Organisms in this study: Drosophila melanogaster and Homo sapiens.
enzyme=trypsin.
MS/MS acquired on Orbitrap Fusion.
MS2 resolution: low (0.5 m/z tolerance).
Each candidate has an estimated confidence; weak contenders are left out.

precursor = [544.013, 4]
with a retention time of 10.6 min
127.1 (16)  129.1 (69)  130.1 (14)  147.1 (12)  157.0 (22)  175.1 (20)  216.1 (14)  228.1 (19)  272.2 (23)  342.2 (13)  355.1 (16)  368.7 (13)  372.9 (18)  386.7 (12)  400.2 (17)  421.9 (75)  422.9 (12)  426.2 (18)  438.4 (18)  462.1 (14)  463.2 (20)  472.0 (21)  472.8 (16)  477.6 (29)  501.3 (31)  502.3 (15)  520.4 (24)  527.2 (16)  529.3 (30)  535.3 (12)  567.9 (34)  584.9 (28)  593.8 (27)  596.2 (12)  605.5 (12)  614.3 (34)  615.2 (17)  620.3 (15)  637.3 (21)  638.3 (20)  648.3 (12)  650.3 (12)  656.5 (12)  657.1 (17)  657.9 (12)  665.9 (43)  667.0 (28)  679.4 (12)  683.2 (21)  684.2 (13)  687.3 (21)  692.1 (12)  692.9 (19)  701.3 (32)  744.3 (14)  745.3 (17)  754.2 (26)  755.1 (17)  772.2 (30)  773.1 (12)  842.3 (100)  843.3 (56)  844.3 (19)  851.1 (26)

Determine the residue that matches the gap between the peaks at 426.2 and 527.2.
Spacing 101.0 -> threonine (T), residue mass 101.0.

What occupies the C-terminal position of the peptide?
R (arginine).

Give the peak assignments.
272.2 (y2), 400.2 (y3), 501.3 (y4), 745.3 (y6), 842.3 (y7), 421.9 (y7²⁺), 593.8 (y10²⁺), 637.3 (y11²⁺), 665.9 (y12²⁺), 426.2 (b4), 527.2 (b5), 772.2 (b8), 386.7 (b8²⁺), 683.2 (b7-H2O), 147.1 (a2), 157.0 (b2-H2O or y1-H2O), 175.1 (y1 or b2), 596.2 (b6-H2O or y5-H2O), 614.3 (y5 or b6), 701.3 (y13²⁺ or b7), 773.1 (b8 M+1)

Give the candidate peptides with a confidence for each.
SSNHTSSAAGSENTPMLTKPR - 0.99